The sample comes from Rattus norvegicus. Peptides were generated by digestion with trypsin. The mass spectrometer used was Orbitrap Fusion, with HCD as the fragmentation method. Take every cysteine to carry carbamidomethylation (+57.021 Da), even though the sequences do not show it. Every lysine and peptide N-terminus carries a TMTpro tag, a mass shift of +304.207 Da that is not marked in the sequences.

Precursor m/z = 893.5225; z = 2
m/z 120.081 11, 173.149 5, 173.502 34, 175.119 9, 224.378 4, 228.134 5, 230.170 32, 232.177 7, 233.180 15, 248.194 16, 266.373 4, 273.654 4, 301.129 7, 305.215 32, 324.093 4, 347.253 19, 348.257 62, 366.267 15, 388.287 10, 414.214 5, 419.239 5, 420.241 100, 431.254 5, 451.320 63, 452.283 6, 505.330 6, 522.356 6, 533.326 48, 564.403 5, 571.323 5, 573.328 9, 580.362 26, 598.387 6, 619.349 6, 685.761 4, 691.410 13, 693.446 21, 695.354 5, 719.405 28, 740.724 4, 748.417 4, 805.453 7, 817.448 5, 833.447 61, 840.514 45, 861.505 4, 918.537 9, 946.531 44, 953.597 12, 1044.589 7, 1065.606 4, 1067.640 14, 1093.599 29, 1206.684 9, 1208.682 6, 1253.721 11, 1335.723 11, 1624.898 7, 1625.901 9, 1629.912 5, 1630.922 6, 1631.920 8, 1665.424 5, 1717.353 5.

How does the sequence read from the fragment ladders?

The precursor's neutral mass is 1785.030 Da, given m/z 893.5225 and charge 2+.

y ions: C-terminus first, starting mass water plus a proton (19.018):
y1 451.320: +432.302 = K(+304.21)
y2 580.362: +129.042 = E
y3 693.446: +113.084 = L/I
y4 840.514: +147.068 = F
y5 953.597: +113.083 = L/I
y6 1067.640: +114.043 = N
y7 1253.721: +186.081 = W
Final y -> MH+: 532.32 = a gap that may be D + L/I, or E + V, or M + P, after taking off the terminal +304.21 (this step gives no order)

b series (read from the N-terminus; start 1.007, a proton):
b1 420.241: +419.234 = D with the terminal +304.21
b2 533.326: +113.085 = L/I
b3 719.405: +186.079 = W
b4 833.447: +114.042 = N
b5 946.531: +113.084 = L/I
b6 1093.599: +147.068 = F
b7 1206.684: +113.085 = L/I
b8 1335.723: +129.039 = E
MH+ less water exceeds the last b ion by 432.30, corresponding to K(+304.21)

DIWNIFLEK matches; calculated mass 1785.032 Da. The steps do not tell L from I, so the letters chosen there are not shown by the ladders.

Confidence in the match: very high
Assignments: immonium F (120.081) | int NI (228.134) | int WN (301.129) | whole tag (305.215) | int IWN (414.214) | b1 (420.241) | y1 (451.320) | a2 (505.330) | b2 (533.326) | y2 (580.362) | a3 (691.410) | y3 (693.446) | b3 (719.405) | a4 (805.453) | b4 (833.447) | y4 (840.514) | a5 (918.537) | b5 (946.531) | y5 (953.597) | a6 (1065.606) | y6 (1067.640) | b6 (1093.599) | b7 (1206.684) | y7 (1253.721) | b8 (1335.723)